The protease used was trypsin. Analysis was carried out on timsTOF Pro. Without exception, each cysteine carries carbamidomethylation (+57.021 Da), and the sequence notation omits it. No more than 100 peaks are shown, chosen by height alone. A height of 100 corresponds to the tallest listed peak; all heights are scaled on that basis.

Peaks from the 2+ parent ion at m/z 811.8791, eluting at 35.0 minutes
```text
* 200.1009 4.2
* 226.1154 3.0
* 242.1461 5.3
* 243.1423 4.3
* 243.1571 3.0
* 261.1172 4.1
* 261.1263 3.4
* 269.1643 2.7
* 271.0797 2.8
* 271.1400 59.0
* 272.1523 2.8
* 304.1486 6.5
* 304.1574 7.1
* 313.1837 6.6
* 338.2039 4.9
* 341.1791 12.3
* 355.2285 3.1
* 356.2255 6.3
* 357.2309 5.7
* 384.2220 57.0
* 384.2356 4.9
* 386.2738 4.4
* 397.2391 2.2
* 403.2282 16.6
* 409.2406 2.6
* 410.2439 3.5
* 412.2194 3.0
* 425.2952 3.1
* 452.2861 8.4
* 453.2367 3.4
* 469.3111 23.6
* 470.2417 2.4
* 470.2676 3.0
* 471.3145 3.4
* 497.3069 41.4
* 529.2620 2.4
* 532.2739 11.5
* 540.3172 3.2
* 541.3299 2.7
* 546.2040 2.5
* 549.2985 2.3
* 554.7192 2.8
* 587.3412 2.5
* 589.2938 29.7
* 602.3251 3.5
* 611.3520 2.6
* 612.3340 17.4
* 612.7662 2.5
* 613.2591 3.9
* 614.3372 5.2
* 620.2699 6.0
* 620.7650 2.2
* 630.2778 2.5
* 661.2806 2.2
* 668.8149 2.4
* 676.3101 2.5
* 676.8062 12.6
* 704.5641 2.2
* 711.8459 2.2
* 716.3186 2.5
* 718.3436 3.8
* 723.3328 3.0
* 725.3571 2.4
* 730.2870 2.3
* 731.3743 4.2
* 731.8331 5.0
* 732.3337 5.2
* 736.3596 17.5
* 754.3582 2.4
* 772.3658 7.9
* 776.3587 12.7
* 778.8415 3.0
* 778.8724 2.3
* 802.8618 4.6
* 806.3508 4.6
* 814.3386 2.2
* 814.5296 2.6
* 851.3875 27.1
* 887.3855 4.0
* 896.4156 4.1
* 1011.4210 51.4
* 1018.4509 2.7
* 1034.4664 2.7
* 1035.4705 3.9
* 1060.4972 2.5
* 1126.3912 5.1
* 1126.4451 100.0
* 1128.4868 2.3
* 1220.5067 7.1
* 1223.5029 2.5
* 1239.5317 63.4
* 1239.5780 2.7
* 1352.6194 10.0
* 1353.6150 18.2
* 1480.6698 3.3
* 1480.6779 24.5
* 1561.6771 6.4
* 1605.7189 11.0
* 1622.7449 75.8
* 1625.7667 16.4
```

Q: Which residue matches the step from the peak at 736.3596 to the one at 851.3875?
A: It works out to 115.0279, which fits aspartate (D) (residue mass 115.0269).

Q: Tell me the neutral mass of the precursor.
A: 1621.744 Da, the result of (m/z minus 1.00728) times 2.

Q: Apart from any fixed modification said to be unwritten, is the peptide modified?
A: No, none.

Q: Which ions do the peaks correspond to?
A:
- 304.1574: y2 +ER
- 403.2282: y3 +V
- 532.2739: y4 +E
- 589.2938: y5 +G
- 736.3596: y6 +F
- 851.3875: y7 +D
- 1011.4210: y8 +C
- 1126.4451: y9 +D
- 1239.5317: y10 +L
- 620.2699: y10++
- 1352.6194: y11 +I
- 676.8062: y11++
- 1480.6698: y12 +Q
- 776.3587: y13++ +A
- 271.1400: b3 +AAQ
- 384.2220: b4 +I
- 497.3069: b5 +L
- 612.3340: b6 +D
- 772.3658: b7 +C
- 887.3855: b8 +D
- 1034.4664: b9 +F
- 1220.5067: b11 +GE
- 718.3436: y6-H2O
- 554.7192: y9-H2O++
- 731.8331: y12-H2O++
- 732.3337: y12-NH3++
- 754.3582: b7-H2O
- 243.1423: a3
- 356.2255: a4
- 469.3111: a5
- 802.8618: precursor-H2O++
- 1622.7449: precursor
- 200.1009: int(AQ)
- 313.1837: int(AQI)

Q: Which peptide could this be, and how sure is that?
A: AAQILDCDFGEVER
Match confidence: confident

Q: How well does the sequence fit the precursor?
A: +1.9 ppm, based on a calculated m/z of 811.8776.

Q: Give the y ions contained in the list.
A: y2, y3, y4, y5, y6, y7, y8, y9, y10, y11, y12 and y13.

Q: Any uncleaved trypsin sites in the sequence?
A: The peptide contains none.

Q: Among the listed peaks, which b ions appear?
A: b3, b4, b5, b6, b7, b8, b9 and b11.